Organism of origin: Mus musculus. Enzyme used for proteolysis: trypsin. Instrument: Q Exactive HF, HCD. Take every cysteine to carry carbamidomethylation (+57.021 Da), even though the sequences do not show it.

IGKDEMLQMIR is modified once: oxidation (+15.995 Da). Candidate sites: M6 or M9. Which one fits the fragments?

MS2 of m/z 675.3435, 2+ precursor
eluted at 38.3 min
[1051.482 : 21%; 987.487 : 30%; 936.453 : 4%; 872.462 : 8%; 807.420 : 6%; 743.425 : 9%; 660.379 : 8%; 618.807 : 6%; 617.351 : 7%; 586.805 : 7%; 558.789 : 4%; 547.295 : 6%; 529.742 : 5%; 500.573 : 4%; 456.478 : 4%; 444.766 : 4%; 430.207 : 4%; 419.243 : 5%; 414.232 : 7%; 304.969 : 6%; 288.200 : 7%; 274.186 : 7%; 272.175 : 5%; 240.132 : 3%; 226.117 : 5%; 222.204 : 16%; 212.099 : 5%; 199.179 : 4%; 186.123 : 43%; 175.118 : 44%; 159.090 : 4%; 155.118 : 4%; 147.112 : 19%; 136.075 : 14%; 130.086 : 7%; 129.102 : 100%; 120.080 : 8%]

A modification at M6 accounts for y3 at 419.243, y4 at 547.295 and y5 at 660.379, whereas one at M9 does not. The site turns out to be M6: IGKDEM[Oxidation]LQMIR.

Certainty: 99%
Peak assignments:
175.118: y1
288.200: y2
419.243: y3
547.295: y4
660.379: y5
807.420: y6
936.453: y7
1051.482: y8
618.807: y10^2
414.232: b4
872.462: y7-64
987.487: y8-64
586.805: y10-64^2